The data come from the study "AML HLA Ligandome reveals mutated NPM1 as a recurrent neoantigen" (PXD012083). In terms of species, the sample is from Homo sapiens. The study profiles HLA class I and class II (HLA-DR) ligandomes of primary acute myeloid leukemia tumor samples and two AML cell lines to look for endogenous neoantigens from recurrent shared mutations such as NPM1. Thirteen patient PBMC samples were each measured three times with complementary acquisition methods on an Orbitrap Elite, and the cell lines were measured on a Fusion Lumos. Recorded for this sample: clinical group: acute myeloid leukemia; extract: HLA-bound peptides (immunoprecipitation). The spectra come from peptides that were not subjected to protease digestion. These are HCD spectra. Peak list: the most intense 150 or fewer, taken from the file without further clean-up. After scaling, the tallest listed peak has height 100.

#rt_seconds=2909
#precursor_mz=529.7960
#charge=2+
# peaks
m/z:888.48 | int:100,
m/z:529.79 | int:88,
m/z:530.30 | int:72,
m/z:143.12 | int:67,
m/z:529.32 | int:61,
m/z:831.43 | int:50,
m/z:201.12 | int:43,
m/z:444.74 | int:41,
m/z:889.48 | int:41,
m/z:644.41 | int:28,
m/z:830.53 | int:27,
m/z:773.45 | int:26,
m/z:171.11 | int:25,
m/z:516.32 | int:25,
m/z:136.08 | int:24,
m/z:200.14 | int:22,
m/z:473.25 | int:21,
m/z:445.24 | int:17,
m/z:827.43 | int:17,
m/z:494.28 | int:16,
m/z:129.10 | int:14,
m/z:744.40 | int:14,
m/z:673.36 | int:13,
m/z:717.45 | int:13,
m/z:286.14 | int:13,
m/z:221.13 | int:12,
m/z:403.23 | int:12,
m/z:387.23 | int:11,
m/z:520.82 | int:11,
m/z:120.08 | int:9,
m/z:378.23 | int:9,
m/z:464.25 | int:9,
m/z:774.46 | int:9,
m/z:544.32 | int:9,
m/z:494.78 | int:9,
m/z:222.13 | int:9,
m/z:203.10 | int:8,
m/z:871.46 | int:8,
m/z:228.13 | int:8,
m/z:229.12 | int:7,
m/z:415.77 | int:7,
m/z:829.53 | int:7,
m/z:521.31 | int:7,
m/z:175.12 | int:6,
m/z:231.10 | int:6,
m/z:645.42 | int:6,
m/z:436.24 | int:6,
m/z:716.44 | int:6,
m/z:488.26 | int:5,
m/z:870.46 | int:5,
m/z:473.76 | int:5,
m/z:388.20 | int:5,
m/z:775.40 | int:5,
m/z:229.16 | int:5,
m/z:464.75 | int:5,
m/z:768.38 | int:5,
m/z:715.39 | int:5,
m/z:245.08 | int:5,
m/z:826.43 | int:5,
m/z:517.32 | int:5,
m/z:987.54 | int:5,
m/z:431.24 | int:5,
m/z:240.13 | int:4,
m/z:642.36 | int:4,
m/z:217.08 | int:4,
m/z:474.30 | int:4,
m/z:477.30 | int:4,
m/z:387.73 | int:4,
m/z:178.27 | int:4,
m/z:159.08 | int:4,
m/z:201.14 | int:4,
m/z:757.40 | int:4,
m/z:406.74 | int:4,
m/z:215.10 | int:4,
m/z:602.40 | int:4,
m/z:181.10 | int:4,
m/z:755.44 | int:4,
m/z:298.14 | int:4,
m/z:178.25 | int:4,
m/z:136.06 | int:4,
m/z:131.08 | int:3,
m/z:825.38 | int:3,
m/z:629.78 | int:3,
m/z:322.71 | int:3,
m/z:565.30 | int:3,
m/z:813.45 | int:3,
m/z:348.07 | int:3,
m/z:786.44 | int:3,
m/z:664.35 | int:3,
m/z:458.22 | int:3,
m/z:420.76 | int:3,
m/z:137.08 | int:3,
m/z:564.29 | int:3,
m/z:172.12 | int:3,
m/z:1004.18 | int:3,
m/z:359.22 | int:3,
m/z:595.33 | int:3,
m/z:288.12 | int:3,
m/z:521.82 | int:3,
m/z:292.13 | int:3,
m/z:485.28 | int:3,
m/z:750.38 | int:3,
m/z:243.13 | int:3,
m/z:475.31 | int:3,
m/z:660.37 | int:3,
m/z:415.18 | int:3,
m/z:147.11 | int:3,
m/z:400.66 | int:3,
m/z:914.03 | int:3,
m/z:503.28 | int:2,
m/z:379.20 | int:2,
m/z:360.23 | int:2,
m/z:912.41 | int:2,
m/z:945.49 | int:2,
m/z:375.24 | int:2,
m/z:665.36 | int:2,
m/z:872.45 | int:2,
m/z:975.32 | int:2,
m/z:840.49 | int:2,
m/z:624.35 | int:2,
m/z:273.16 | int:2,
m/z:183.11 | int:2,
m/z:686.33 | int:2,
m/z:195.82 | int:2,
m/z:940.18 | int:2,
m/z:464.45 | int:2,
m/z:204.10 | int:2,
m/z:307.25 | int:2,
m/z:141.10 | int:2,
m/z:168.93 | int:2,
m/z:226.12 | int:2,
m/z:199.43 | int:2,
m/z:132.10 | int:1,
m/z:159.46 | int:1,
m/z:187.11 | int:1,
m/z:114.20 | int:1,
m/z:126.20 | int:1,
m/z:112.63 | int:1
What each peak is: 132.10 y1 +L | 403.23 y3 +RD | 516.32 y4 +L | 644.41 y5 +K | 322.71 y5²⁺ | 773.45 y6 +E | 387.23 y6²⁺ | 888.48 y7 +D | 444.74 y7²⁺ | 987.54 y8 +V | 494.28 y8²⁺ | 171.11 b2 +AV | 286.14 b3 +D | 415.18 b4 +E | 406.74 b7²⁺ +KLR | 464.25 b8²⁺ +D | 229.12 y2-H2O | 755.44 y6-H2O | 378.23 y6-H2O²⁺ | 870.46 y7-H2O | 871.46 y7-NH3 | 143.12 a2 | 529.79 prec²⁺ | 187.11 internal VD-CO | 215.10 internal VD | 217.08 internal DE-CO | 245.08 internal DE | 172.12 b2 M+1 | 387.73 y6²⁺ M+1 | 445.24 y7²⁺ M+1 | 464.75 b8²⁺ M+1 | 494.78 y8²⁺ M+1 | 517.32 y4 M+1 | 645.42 y5 M+1 | 774.46 y6 M+1 | 889.48 y7 M+1
Proposed peptide: AVDEKLRDL, firm, 99%
Modified residues: none; Formula: C45H79N13O16; Calculated mass: 1057.5768 Da; Precursor mass error: +0.6 ppm; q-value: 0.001; Source protein: Apolipoprotein C-II (APOC2, P02655); Organism: Homo sapiens; Neutral mass: 1057.577 Da